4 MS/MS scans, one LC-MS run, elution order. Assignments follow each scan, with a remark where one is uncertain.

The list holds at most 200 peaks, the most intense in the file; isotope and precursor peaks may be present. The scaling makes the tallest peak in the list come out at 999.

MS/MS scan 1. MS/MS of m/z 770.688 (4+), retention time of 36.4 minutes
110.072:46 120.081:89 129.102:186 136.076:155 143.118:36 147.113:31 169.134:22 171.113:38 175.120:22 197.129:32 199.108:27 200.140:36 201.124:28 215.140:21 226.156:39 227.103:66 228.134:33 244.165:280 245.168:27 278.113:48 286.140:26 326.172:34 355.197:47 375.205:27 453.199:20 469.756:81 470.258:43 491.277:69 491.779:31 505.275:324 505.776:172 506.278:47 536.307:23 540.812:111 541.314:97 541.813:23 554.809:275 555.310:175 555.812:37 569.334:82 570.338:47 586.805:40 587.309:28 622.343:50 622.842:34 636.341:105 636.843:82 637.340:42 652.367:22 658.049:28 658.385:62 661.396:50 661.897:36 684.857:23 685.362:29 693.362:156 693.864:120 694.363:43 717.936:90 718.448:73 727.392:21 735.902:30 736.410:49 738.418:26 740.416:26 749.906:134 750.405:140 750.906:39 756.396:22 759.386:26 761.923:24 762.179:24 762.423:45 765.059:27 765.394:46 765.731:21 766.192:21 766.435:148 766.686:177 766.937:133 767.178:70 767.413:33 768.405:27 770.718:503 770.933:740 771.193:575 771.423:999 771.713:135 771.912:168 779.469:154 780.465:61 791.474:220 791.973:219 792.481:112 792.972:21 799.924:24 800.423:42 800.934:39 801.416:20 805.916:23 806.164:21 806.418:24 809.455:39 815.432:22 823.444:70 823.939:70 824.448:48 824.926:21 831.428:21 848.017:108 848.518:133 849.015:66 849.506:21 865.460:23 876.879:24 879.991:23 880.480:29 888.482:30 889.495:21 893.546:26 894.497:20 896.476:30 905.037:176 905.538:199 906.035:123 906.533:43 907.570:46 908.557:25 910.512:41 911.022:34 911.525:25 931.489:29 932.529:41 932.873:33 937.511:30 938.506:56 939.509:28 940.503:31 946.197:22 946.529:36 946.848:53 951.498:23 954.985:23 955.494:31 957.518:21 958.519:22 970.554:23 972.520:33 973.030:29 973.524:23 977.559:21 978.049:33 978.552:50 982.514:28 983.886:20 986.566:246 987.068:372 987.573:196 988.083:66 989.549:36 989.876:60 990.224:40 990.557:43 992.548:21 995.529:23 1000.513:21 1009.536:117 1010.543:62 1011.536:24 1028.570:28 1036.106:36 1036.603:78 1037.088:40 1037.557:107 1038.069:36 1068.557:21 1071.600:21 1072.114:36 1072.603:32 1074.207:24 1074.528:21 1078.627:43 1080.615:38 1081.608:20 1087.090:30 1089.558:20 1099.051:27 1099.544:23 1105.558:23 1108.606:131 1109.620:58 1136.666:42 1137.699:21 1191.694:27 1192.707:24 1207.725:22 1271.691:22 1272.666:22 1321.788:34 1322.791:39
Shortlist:
1) LGDKRPAAEAVYNLFINATKKPLPVEPK | 99%
Mods: none | Elemental formula: C142H231N37O39 | Cleavages seen: 20 of 27
Annotation:
120.081: imm F
129.102: y1-H2O
136.076: imm Y
143.118: a2
147.113: y1
169.134: internal PV-CO
171.113: b2
197.129: internal PV
199.108: b4-NH3^2
200.140: internal NL-CO
226.156: y2-H2O
227.103: internal EP
228.134: internal NL
244.165: y2
245.168: y2 13C
278.113: internal YN
286.140: b3
326.172: internal PVE
355.197: y3-H2O
375.205: internal NLF
469.756: b9^2
470.258: b9^2 13C
505.275: b10^2
505.776: b10^2 13C
506.278: b10^2 13C2
536.307: internal PLPVE
554.809: b11^2
555.310: b11^2 13C
555.812: b11^2 13C2
569.334: y5
570.338: y5 13C
636.341: b12^2
636.843: b12^2 13C
637.340: b12^2 13C2
658.049: y17^3
658.385: y17^3 13C
661.396: y12^2
661.897: y12^2 13C
684.857: b13-NH3^2
685.362: b13-NH3^2 13C
693.362: b13^2
693.864: b13^2 13C
694.363: b13^2 13C2
717.936: y13^2
738.418: b7
749.906: b14^2
750.405: b14^2 13C
750.906: b14^2 13C2
766.192: precursor-H2O^4
766.435: precursor-NH3^4
766.686: precursor-NH3^4 13C
766.937: precursor-NH3^4 13C2
779.469: y7
780.465: y7 13C
791.474: y14^2
791.973: y14^2 13C
792.481: y14^2 13C2
809.455: b8
823.444: b15^2
823.939: b15^2 13C
824.448: b15^2 13C2
848.017: y15^2
848.518: y15^2 13C
849.015: y15^2 13C2
879.991: b16^2
905.037: y16^2
905.538: y16^2 13C
906.035: y16^2 13C2
906.533: y16^2 13C3
907.570: y8
910.512: a9
938.506: b9
939.509: b9 13C
946.197: b26^3
946.529: b26^3 13C
970.554: y26^3
972.520: b18^2
973.030: b18^2 13C
973.524: b18^2 13C2
977.559: y17-H2O^2
978.049: y17-NH3^2
978.552: b27^3
986.566: y17^2
987.068: y17^2 13C
987.573: y17^2 13C2
988.083: y17^2 13C3
989.549: y27^3
989.876: y27^3 13C
1009.536: b10
1010.543: b10 13C
1036.106: y18^2
1036.603: y18^2 13C
1080.615: a11
1081.608: a11 13C
1087.090: b20^2
1108.606: b11
1207.725: y11
1271.691: b12
1321.788: y12
1322.791: y12 13C

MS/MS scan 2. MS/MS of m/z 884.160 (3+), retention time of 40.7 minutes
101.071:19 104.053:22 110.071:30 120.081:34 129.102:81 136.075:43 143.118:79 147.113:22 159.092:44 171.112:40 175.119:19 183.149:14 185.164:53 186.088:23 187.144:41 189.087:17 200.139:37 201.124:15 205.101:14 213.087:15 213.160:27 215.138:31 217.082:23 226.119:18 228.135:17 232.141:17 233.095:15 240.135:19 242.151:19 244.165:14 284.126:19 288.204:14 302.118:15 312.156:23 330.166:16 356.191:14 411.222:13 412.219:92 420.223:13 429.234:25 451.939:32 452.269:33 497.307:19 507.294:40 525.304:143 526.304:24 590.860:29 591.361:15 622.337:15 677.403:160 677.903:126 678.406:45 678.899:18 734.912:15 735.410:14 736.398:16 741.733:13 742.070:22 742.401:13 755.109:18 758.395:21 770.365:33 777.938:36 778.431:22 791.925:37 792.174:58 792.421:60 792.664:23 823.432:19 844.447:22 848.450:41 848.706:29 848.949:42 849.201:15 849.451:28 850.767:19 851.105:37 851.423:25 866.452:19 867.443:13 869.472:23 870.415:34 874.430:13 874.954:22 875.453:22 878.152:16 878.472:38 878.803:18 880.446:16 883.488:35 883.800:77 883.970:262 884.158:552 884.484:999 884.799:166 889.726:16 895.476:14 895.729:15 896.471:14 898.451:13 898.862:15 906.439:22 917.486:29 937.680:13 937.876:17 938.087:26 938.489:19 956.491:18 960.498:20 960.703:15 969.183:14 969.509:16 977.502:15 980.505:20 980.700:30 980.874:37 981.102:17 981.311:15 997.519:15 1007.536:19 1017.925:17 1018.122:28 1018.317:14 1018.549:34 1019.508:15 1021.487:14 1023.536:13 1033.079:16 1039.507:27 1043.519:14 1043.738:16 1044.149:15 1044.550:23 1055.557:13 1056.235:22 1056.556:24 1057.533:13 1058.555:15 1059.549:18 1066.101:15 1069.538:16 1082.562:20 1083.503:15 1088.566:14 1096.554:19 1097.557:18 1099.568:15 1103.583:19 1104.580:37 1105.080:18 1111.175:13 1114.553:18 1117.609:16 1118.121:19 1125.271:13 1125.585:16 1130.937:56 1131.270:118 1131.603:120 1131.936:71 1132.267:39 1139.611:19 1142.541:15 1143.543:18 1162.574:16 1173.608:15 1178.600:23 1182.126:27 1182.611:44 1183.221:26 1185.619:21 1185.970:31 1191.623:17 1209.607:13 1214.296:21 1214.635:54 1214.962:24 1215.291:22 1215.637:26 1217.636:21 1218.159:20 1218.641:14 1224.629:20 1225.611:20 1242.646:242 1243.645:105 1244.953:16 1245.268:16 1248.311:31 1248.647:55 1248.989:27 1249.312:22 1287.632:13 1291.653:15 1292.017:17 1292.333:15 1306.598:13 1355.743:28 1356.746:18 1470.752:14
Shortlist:
1) ATTDRANQIGTLLDILPGQVRELR | 90%
Mods: none | Elemental formula: C113H196N36O37 | Cleavages seen: 7 of 23
Annotation:
101.071: imm Q
175.119: y1
288.204: y2
590.860: y10^2
591.361: y10^2 13C
792.421: b15^2
878.152: precursor-H2O^3
878.472: precursor-NH3^3
878.803: precursor-NH3^3 13C
884.158: precursor^3
884.484: precursor^3 13C
917.486: b18-NH3^2
1117.609: b21^2
1173.608: b22-NH3^2
1182.126: b22^2
1224.629: b12-H2O
1225.611: b12-NH3
1242.646: b12
1243.645: b12 13C
1355.743: b13
1356.746: b13 13C
1470.752: b14

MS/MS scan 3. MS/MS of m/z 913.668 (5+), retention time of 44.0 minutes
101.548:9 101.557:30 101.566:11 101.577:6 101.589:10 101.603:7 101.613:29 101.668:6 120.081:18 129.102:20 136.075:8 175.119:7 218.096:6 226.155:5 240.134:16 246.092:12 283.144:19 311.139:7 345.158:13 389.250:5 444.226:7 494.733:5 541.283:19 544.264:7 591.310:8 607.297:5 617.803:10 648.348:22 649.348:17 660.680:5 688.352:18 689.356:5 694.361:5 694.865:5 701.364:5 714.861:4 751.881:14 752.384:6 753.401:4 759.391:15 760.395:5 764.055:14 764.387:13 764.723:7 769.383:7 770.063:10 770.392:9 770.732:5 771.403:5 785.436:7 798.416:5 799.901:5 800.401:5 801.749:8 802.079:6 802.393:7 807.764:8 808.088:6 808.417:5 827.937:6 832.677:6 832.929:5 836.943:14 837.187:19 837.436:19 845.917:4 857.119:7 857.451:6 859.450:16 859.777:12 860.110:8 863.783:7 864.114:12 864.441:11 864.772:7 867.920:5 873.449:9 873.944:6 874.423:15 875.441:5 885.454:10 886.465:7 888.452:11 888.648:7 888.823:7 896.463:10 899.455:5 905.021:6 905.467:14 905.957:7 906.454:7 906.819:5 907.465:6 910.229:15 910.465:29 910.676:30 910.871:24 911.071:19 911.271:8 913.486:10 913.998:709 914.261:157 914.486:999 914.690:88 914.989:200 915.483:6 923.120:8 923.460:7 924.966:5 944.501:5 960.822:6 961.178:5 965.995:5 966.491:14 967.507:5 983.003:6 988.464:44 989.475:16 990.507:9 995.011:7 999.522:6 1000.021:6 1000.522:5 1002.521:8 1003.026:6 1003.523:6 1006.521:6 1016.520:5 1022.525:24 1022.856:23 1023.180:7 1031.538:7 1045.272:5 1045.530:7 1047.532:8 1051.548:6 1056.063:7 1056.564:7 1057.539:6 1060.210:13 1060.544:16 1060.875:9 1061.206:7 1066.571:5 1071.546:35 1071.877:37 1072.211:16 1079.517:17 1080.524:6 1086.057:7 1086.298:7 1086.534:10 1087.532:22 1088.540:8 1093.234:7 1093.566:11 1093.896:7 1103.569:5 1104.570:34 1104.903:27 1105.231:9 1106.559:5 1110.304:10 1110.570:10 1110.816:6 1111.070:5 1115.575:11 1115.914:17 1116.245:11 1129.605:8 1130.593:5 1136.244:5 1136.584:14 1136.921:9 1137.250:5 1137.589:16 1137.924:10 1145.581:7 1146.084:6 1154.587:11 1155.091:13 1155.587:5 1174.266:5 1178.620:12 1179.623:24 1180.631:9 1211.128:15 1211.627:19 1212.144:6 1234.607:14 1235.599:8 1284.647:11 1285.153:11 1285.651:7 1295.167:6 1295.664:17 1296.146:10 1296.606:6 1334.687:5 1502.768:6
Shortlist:
1) KPDYDADKLIEVSEMLKPVYEGLGKFASHRNEVVDSDTLR | 60%
Annotation:
120.081: imm F
136.075: imm Y
175.119: y1
226.155: b2
345.158: y6-NH3^2
389.250: y3
444.226: y8-NH3^2
591.310: y5
694.361: b12^2
694.865: b12^2 13C
798.416: y21^3
799.901: y14^2
800.401: y14^2 13C
802.393: b14^2
863.783: y23^3
864.114: y23^3 13C
864.441: y23^3 13C2
864.772: y23^3 13C3
867.920: b15^2
873.449: y15^2
873.944: y15^2 13C
965.995: y17^2
1022.525: y18^2
1106.559: y20-H2O^2
1115.575: y20^2
1295.167: y23^2
1295.664: y23^2 13C
Probable co-eluting peptide: FYPGEKKNDPEFAKSLLGNATLFVNDAFGTAHR (4+), giving b2 311.139, y5 541.283, y6 688.352, y7 759.391, y8 874.423, y9 988.464, b9 1079.517, y10 1087.532

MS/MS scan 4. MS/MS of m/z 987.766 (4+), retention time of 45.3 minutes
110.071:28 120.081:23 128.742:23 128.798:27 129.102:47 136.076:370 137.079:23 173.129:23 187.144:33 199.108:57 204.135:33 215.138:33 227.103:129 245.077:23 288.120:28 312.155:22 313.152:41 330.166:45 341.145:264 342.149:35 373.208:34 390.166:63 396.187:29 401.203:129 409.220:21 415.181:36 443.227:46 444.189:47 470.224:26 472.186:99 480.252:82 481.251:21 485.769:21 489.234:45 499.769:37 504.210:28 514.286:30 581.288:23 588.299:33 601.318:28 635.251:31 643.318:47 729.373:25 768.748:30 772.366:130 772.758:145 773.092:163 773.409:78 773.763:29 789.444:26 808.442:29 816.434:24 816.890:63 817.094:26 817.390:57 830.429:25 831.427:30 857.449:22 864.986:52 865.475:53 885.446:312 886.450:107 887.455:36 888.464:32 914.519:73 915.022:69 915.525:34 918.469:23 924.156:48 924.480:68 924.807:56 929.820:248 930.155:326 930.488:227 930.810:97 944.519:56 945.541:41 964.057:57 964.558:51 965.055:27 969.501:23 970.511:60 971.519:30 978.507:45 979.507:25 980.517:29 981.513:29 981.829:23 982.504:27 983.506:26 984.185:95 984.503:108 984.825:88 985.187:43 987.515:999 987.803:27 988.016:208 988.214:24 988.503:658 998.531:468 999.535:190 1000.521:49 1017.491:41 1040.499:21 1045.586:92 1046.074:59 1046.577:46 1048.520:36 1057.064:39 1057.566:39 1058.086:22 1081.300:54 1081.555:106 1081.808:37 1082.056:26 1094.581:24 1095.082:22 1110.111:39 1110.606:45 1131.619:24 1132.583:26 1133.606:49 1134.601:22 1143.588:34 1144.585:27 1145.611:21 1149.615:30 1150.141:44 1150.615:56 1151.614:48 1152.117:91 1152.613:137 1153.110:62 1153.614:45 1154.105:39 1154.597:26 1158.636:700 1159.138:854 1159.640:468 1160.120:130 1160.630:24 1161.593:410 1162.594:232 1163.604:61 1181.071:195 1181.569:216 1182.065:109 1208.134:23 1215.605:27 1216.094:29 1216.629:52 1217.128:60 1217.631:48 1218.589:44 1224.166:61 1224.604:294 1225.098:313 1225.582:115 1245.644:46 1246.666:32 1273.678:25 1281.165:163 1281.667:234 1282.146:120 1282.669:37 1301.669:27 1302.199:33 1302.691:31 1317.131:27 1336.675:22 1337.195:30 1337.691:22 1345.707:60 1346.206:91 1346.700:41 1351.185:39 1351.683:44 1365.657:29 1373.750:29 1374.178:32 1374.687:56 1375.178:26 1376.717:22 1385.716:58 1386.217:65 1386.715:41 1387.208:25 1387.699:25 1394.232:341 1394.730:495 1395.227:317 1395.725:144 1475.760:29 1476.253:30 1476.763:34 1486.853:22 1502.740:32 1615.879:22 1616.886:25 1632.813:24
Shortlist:
1) GLTHAYELLYPENMPEYVVIELKNGERPLVFEGK | 99%
Mods: none | Elemental formula: C182H279N43O53S | Cleavages seen: 24 of 33
Annotation:
110.071: imm H
120.081: imm F
129.102: y1-H2O
136.076: imm Y
137.079: imm Y 13C
187.144: internal LT-CO
199.108: internal PE-CO
204.135: y2
215.138: internal LT
227.103: internal PE
341.145: internal PEN
342.149: internal PEN 13C
390.166: internal YPE
409.220: b4
443.227: b8^2
472.186: internal PENM
480.252: b5
481.251: b5 13C
489.234: internal PEYV
499.769: b9^2
504.210: internal YPEN
588.299: internal PEYVV
643.318: b6
772.366: b7
772.758: y20^3
773.092: y20^3 13C
789.444: y7
808.442: y14^2
816.434: y21^3
816.890: b14^2
817.390: b14^2 13C
857.449: a8
864.986: y15^2
885.446: b8
886.450: b8 13C
887.455: b8 13C2
888.464: b8 13C3
914.519: y16^2
915.022: y16^2 13C
915.525: y16^2 13C2
929.820: y24^3
930.155: y24^3 13C
930.488: y24^3 13C2
945.541: y8
964.057: y17^2
964.558: y17^2 13C
965.055: y17^2 13C2
980.517: b9-H2O
981.513: b9-H2O 13C
984.185: y25^3
998.531: b9
999.535: b9 13C
1045.586: y18^2
1110.111: y19^2
1110.606: y19^2 13C
1131.619: y10
1133.606: a10
1134.601: a10 13C
1143.588: b10-H2O
1144.585: b10-H2O 13C
1149.615: y20-H2O^2
1150.141: y20-NH3^2
1158.636: y20^2
1159.138: y20^2 13C
1159.640: y20^2 13C2
1161.593: b10
1162.594: b10 13C
1163.604: b10 13C2
1224.166: y21^2
1245.644: y11
1281.165: y22^2
1281.667: y22^2 13C
1336.675: y23-H2O^2
1337.195: y23-NH3^2
1337.691: y23-NH3^2 13C
1345.707: y23^2
1346.206: y23^2 13C
1346.700: y23^2 13C2
1373.750: y12
1385.716: y24-NH3^2
1386.217: y24-NH3^2 13C
1386.715: y24-NH3^2 13C2
1387.208: y24-NH3^2 13C3
1394.232: y24^2
1394.730: y24^2 13C
1395.227: y24^2 13C2
1395.725: y24^2 13C3
1475.760: y25^2
1476.253: y25^2 13C
1476.763: y25^2 13C2
1486.853: y13
1615.879: y14
1616.886: y14 13C

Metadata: The sample was prepared from Akkermansia muciniphila ATCC BAA-835. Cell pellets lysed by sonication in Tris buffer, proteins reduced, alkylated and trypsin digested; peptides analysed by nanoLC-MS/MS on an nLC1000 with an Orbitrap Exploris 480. Sample conditions: strain: MucT (ATCC BAA-835); material: cells; medium: basal medium; treatment: vehicle control; time: 12 h. Protease for the digest: trypsin. The peptide ions were fragmented by HCD; the mass spectrometer was Orbitrap Exploris 480.